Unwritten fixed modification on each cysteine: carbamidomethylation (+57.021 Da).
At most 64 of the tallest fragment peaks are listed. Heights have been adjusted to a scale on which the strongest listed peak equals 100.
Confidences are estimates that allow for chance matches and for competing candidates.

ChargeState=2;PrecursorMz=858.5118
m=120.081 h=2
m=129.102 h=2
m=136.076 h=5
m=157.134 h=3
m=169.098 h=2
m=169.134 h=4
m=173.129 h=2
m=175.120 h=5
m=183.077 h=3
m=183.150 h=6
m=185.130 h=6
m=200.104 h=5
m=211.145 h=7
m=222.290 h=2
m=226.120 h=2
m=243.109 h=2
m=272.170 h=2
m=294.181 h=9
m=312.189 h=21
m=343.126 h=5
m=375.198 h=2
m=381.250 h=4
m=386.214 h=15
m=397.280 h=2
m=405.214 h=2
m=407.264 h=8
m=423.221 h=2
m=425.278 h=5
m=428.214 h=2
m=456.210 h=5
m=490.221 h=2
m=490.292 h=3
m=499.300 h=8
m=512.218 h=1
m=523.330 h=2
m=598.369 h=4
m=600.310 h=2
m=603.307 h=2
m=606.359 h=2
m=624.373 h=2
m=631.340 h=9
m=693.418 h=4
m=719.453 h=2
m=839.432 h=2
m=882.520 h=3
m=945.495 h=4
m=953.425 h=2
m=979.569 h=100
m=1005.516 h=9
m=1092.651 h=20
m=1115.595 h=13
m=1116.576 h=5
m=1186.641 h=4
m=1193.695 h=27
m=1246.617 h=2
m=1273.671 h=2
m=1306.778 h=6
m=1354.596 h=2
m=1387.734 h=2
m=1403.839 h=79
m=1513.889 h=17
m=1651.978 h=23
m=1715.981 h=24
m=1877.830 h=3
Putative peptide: LAQPLTLPNGLVLPNR 0.99
Modified residues: none | Elemental formula: C78H134N22O21 | Intensity explained: 62% | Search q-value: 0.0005 | Protein match: NADH:flavin oxidoreductase/NADH oxidase N-terminal domain-containing protein (SMACR_05119, A0A8S8ZSU6) | Residues: 10-25 | Species: Sordaria macrospora | Measured neutral mass: 1715.009 Da | Residues the ladder does not order: L1-A2, N9-L11, P14-N15
Ions assigned:
y9 979.569
y13 1403.839
y11 1193.695
y10 1092.651
y14-H2O 1513.889
y3 386.214
y4 499.300
internal PL 211.145
y12 1306.778
internal PL-CO 183.150
b2 185.130
internal AQ 200.104
y1 175.120
internal PLTL 425.278
y5 598.369
y13-H2O(2+) 693.418
y9(2+) 490.292
y8 882.520
a2 157.134
b6-H2O 606.359
b6 624.373
b7-H2O 719.453
internal QP 226.120
b5 523.330

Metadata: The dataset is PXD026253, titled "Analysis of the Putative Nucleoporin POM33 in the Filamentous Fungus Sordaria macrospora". The sample originates from Sordaria macrospora. The sample: material: mycelium; medium: biomalt maize medium (BMM), liquid; time: 3 days growth; extract: anti-TagRFP-T pulldown, in-gel tryptic digest. The protease here was trypsin. Instrument for these spectra: Q Exactive HF. Charge deconvolution was applied to those fragments whose charge was readable.